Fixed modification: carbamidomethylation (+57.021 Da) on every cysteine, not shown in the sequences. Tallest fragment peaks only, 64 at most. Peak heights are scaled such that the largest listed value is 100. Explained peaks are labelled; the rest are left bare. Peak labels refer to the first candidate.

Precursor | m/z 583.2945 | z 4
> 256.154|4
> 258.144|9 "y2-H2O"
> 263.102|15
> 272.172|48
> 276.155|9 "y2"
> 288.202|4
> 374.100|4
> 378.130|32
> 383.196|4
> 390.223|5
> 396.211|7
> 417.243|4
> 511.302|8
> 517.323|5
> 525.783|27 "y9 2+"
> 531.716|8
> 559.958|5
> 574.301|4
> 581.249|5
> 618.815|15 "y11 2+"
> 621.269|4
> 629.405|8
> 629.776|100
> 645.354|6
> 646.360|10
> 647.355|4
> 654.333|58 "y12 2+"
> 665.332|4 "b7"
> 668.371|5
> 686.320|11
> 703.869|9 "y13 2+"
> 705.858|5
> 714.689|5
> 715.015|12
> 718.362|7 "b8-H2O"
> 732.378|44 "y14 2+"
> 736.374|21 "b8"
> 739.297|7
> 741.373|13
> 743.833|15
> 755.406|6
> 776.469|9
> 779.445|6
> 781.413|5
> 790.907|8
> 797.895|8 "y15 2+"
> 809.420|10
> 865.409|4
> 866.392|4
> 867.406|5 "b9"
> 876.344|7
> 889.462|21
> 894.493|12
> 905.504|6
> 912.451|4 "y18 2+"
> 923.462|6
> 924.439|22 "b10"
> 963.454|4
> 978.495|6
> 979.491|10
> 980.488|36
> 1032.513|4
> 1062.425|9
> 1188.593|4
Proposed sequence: GLQAHGTAMGVAADVRDYAAVEK 90%
Monoisotopic mass: 2329.1485 Da | Mass error: +0.2 ppm | Explained intensity: 31% | Species: Myxococcus xanthus | Neutral mass: 2329.149 Da

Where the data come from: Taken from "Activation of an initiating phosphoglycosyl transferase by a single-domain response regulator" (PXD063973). Material from Myxococcus xanthus DK 1622 was analysed. Sample details: strain: DK1622 background; material: cells. The peptides come from proteins digested with trypsin. Acquisition details: instrument Orbitrap Exploris 480, fragmentation HCD.